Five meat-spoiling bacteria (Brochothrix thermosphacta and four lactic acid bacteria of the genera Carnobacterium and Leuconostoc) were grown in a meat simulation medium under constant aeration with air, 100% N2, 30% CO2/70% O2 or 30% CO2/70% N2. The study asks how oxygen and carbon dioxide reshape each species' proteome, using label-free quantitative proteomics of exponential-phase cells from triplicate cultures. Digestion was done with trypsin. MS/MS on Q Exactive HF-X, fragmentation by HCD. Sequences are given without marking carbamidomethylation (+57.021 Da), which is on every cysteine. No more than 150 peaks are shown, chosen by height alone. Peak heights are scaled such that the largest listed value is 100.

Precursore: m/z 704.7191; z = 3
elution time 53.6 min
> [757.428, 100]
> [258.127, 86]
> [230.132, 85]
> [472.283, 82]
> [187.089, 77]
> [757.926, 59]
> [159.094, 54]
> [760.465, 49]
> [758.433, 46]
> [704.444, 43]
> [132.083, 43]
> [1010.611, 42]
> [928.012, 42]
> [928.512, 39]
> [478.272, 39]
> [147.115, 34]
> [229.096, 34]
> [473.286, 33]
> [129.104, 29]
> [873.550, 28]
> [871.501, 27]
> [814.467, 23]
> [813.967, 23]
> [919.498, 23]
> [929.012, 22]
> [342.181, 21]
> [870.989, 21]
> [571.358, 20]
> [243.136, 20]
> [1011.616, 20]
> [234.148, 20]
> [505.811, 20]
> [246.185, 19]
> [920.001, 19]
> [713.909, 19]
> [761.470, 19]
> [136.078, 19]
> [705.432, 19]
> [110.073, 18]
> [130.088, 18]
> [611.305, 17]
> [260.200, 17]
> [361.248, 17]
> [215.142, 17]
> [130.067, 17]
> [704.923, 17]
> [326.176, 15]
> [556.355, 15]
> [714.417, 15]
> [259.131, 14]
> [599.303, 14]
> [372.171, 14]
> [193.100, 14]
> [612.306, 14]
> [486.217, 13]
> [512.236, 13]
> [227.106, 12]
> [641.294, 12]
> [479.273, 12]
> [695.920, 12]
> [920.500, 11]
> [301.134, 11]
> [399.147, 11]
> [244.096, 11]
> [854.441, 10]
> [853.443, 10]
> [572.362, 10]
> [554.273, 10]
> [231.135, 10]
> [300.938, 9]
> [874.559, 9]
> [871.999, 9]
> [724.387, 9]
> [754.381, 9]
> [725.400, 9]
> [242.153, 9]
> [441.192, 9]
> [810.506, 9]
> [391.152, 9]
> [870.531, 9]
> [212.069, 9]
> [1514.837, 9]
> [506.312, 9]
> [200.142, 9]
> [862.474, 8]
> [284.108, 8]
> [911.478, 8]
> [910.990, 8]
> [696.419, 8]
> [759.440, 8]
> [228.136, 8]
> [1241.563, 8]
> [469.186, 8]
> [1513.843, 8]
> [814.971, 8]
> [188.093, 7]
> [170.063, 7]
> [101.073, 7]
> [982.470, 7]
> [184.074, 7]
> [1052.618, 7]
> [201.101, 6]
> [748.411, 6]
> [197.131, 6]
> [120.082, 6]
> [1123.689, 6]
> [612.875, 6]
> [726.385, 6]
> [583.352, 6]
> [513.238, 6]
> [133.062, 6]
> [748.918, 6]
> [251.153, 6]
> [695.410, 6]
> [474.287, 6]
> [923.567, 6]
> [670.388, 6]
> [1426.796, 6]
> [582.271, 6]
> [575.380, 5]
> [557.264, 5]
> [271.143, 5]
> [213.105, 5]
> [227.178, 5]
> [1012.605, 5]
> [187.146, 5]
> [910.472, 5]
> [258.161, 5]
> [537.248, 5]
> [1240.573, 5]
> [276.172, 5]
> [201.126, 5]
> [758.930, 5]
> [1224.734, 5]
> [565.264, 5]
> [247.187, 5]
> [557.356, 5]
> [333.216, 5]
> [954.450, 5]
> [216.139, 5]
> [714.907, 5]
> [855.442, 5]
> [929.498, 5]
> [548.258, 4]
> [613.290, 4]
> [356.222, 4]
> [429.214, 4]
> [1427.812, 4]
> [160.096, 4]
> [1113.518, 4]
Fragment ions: y1 at 147.115; y2 at 260.200; y3 at 361.248; y5 at 575.380; y7 at 760.465; y8 at 873.550; y9 at 1010.611; y9 2+ at 505.811; y10 at 1123.689; y11 at 1224.734; y11 2+ at 612.875; y12 2+ at 670.388; y13 at 1426.796; y13 2+ at 713.909; y14 at 1513.843; y14 2+ at 757.428; y15 2+ at 813.967; y16 2+ at 870.989; y17 2+ at 928.012; b2 at 258.127; b3 at 372.171; b4 at 486.217; b5 at 599.303; y1-H2O at 129.104; y1-NH3 at 130.088; y14-H2O 2+ at 748.411; y16-NH3 2+ at 862.474; y17-NH3 2+ at 919.498; b4-NH3 at 469.186; b5-NH3 at 582.271; a2 at 230.132; int TI-CO at 187.146; int TI-H2O at 197.131; int NL-CO at 200.142; int NN-CO at 201.101; int LS at 201.126; int TI at 215.142; int NL at 228.136; int NN at 229.096; int IH at 251.153; int WN at 301.134; int NNL at 342.181; int SSDT at 391.152; int NNLS at 429.214; immonium Q at 101.073; immonium H at 110.073; immonium W at 159.094; immonium W iso1 at 160.096; a2 iso1 at 231.135; b2 iso1 at 259.131; y9 2+ iso1 at 506.312; y14-H2O 2+ iso1 at 748.918; y14 2+ iso1 at 757.926; y14 2+ iso2 at 758.433; y14 2+ iso3 at 758.930; y7 iso1 at 761.470; y15 2+ iso1 at 814.467; y15 2+ iso2 at 814.971; y8 iso1 at 874.559; y17-NH3 2+ iso1 at 920.001; y17-NH3 2+ iso2 at 920.500; y17 2+ iso1 at 928.512; y17 2+ iso2 at 929.012; y9 iso1 at 1011.616; y14 iso1 at 1514.837
Peptide matches: {"AWNNLSSDTIHIGQTLTIK": 0.99}
Modified residues: none
Formula: C93H150N26O30
Error: +16.2 ppm
Cleavages seen: 15 of 18
From protein: Peptidoglycan hydrolase (RAK27_15350, A0AAW9KA68)
Protein's organism: Carnobacterium maltaromaticum
Observed mass: 2111.135 Da
Residues the ladder does not order: A1-W2, G13-Q14, T15-L16
Likely co-fragmented peptide: TCHIVLEGSDQLWVPEVK/3 at m/z 704.03, with y2 at 246.185; b3 at 399.147; y4 at 472.283; b4 at 512.236; b5 at 611.305; b6 at 724.387; b11 at 1240.573